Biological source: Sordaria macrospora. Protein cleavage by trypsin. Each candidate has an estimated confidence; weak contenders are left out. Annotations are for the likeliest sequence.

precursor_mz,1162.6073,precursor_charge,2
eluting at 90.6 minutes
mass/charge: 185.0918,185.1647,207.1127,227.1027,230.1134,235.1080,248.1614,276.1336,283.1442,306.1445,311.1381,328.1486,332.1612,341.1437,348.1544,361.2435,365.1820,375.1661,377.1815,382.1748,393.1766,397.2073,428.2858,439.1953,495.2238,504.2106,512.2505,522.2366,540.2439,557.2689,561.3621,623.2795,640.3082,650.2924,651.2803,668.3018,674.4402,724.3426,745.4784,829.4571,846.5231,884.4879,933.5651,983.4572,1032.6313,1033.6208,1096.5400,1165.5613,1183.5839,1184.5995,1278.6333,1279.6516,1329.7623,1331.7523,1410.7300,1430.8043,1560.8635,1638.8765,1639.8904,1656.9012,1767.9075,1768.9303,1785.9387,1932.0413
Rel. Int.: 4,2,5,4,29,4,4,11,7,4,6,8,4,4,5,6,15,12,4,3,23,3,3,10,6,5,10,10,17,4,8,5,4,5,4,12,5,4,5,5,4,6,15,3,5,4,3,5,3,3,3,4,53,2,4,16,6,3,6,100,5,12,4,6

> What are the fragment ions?
1656.90 is y16; 1329.76 is y13; 230.11 is b3; 393.18 is b4; 540.24 is b5; 1430.80 is y14; 365.18 is a4; 933.57 is y9; 375.17 is b4-H2O; 668.30 is b6; 276.13 is internal FQ; 439.20 is internal YFQ; 522.24 is b5-H2O; 512.25 is a5; 328.15 is internal PET; 561.36 is y5; 283.14 is internal YF-CO; 1639.89 is y16-NH3; 311.14 is internal YF; 361.24 is y3; 1932.04 is y18; 1032.63 is y10; 207.11 is internal AY-CO; 674.44 is y6; 1767.91 is y17-NH3; 650.29 is b6-H2O; 745.48 is y7; 248.16 is y2; 651.28 is b6-NH3; 235.11 is internal AY; 227.10 is internal PE; 306.14 is internal AAY; 640.31 is a6; 846.52 is y8; 1638.88 is y16-H2O; 397.21 is internal PAEV; 382.17 is internal AYF

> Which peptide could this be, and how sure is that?
1) SAAYFQPETPAEVSTALSIITK, probability 0.99

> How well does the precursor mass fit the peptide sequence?
Computed m/z 1162.6046, giving +2.3 ppm error.

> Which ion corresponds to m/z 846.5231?
The signal at m/z 846.5231 corresponds to y8, namely the last 8 residues (TALSIITK), charge 1+.

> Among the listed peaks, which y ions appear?
y2, y3, y5, y6, y7, y8, y9, y10, y13, y14, y16 and y18.

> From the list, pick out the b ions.
b3, b4, b5 and b6.